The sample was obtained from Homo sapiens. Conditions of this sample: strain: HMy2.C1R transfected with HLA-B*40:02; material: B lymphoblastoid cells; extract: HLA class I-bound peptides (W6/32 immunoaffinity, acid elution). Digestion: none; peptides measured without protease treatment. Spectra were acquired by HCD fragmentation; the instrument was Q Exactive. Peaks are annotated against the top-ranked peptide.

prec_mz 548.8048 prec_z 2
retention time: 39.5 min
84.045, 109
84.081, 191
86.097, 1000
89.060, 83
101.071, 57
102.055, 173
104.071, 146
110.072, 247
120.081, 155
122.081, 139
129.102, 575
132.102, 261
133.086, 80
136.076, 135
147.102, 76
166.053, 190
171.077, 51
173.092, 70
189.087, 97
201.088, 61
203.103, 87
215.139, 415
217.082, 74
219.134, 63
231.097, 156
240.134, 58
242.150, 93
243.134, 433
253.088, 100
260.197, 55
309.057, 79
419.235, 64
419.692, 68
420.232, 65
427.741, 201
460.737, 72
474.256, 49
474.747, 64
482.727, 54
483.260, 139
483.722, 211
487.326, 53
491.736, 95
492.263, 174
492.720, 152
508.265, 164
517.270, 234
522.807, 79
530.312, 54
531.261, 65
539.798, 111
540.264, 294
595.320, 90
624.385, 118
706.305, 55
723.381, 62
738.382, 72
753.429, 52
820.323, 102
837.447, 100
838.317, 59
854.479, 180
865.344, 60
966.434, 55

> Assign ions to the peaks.
y1 +L = 132.102 | y4 +KVQ = 487.326 | y5 +H = 624.385 | y6 +E = 753.429 | y7 +T = 854.479 | y7^2 = 427.741 | y8^2 +E = 492.263 | b2 +LE = 243.134 | b6 = 738.382 | b7 +V = 837.447 | b8^2 +Q = 483.260 | y2-18 = 242.150 | b8-18^2 = 474.256 | b8-17^2 = 474.747 | a2 = 215.139 | prec-18^2 = 539.798 | internal-ET-28 = 203.103 | internal-ET = 231.097 | Imm-E-18 = 84.045 | Imm-K-17 = 84.081 | Imm-L/I = 86.097 | Imm-Q = 101.071 | Imm-E = 102.055 | Imm-H = 110.072

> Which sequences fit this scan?
LETEHKVQL (99%)